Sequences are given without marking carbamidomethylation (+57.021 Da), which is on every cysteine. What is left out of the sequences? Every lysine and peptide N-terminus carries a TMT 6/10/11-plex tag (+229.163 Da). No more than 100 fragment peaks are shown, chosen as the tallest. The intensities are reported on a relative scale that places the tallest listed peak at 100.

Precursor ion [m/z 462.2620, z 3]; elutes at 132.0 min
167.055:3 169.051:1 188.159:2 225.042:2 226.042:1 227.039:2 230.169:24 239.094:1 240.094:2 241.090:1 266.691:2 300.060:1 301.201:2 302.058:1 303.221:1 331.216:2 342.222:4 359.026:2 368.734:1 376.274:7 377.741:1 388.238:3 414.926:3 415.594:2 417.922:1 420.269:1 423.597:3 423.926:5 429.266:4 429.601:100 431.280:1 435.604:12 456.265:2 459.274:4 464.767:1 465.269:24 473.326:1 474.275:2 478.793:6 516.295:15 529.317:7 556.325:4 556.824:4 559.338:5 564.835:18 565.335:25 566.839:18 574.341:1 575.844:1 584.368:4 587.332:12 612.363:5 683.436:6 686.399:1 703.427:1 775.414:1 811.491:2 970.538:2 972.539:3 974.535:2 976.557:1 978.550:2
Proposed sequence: TGAGAVS(ph)RK (99%)
Modified residues: phosphorylation on S7
Precursor mass error: +0.0 ppm
Backbone bonds with an ion: 8 of 8
Source protein: Dynein regulatory complex subunit 7 (CHLRE_14g612700v5, A0A2K3CXC4)
Observed mass: 1383.764 Da
Fragment assignments:
376.274	y1
266.691	y2++
331.216	b1
388.238	b2
459.274	b3
516.295	b4
587.332	b5
686.399	b6
301.201	y3-H3PO4++
478.793	y8-H3PO4++
303.221	a1
431.280	a3
559.338	a5
429.601	prec-H3PO4+++
230.169	tag ion

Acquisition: Derived from Chlamydomonas reinhardtii. Sample conditions: method: TMT 6-plex, Q Exactive Plus. The proteins had been digested by trypsin. Frag. method: HCD.